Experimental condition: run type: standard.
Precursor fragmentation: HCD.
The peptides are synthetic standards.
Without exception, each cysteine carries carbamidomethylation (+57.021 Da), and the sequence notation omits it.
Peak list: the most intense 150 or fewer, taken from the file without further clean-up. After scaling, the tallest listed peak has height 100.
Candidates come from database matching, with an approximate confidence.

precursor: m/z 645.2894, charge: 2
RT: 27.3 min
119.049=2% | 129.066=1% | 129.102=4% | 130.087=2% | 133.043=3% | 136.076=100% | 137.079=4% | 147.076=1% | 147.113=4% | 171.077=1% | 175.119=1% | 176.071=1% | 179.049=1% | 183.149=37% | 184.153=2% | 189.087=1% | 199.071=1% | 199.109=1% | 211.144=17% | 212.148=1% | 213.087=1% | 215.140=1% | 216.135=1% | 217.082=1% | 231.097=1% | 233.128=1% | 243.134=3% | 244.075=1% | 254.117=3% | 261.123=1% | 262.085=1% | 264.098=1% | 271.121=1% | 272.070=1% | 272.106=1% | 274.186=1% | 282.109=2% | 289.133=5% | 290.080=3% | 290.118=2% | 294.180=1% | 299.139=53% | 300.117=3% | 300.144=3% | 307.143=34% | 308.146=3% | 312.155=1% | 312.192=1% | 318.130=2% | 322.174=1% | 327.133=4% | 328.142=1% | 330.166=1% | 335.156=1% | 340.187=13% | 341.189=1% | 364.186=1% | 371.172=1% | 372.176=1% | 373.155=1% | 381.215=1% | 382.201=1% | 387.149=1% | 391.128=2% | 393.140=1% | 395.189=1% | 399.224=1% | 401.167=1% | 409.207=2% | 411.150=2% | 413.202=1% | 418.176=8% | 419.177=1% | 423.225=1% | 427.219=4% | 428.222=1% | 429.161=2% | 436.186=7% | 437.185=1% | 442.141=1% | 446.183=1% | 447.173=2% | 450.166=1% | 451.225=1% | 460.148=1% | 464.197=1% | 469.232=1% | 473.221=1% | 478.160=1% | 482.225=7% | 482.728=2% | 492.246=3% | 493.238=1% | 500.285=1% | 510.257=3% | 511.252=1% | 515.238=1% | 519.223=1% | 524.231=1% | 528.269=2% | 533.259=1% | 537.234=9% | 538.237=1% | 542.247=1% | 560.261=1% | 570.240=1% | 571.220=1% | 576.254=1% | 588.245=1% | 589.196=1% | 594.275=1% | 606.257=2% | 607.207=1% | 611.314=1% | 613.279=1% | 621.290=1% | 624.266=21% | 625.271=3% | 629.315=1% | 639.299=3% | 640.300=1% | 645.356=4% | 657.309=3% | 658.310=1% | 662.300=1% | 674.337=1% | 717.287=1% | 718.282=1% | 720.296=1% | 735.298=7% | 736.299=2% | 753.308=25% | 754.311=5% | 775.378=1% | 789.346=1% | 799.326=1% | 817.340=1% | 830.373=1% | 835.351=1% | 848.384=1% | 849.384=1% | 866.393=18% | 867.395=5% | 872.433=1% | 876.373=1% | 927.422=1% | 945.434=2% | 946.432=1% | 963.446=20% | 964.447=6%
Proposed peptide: YYPLESTECK
How sure: 99%
Next best: none found
Modifications: only the fixed ones
Chemical formula: C57H84N12O20S
Theoretical neutral mass: 1288.5646 Da
Error: -0.2 ppm
Share of listed intensity explained: 88%
Backbone bonds with an ion: 8 of 9
Annotated peaks:
- imm(Y), 136.076
- a2, 299.139
- PL-CO internal, 183.149
- y2, 307.143
- y6, 753.308
- y5, 624.266
- y8, 963.446
- y7, 866.393
- PL internal, 211.144
- PLE internal, 340.187
- y4, 537.234
- y3-H2O, 418.176
- y6-H2O, 735.298
- y8^2, 482.225
- y3, 436.186
- y8 isotope, 964.447
- y6 isotope, 754.311
- y7 isotope, 867.395
- y2-H2O, 289.133
- imm(Y) isotope, 137.079
- y1-H2O, 129.102
- b2, 327.133
- PLES internal, 427.219
- y1, 147.113
- y5 isotope, 625.271
- imm(C(cam)), 133.043
- PLESTE internal, 657.309
- a2 isotope, 300.144
- LE internal, 243.134
- EST-H2O internal, 300.117
- EC internal, 290.080
- y2 isotope, 308.146
- EST internal, 318.130
- y8^2 isotope, 482.728
- y2-NH3, 290.118
- y8-H2O, 945.434
- y5-H2O, 606.257
- PL-CO internal isotope, 184.153
- ESTE internal, 447.173
- TEC internal, 391.128
- y6-H2O isotope, 736.299
- y1-NH3, 130.087
- PLEST internal, 528.269
- TE internal, 231.097
- PLE internal isotope, 341.189
- y4 isotope, 538.237
- y3-H2O isotope, 419.177
- STEC internal, 478.160
- y4-H2O, 519.223
- y7-H2O, 848.384
- PL internal isotope, 212.148
- LE-CO internal, 215.140
- ST-H2O internal, 171.077
- ES internal, 217.082
- ST internal, 189.087
- LES internal, 330.166
- PLE-H2O internal, 322.174
- TE-H2O internal, 213.087
- YP-CO internal, 233.128
- YP internal, 261.123
- ES-H2O internal, 199.071
- y8-H2O isotope, 946.432
- y3 isotope, 437.185
- EC-H2O internal, 272.070
- PLES internal isotope, 428.222
- y8-H2O^2, 473.221
- PLESTE internal isotope, 658.310
- LES-H2O internal, 312.155
- y7-H2O isotope, 849.384
- EC-CO internal, 262.085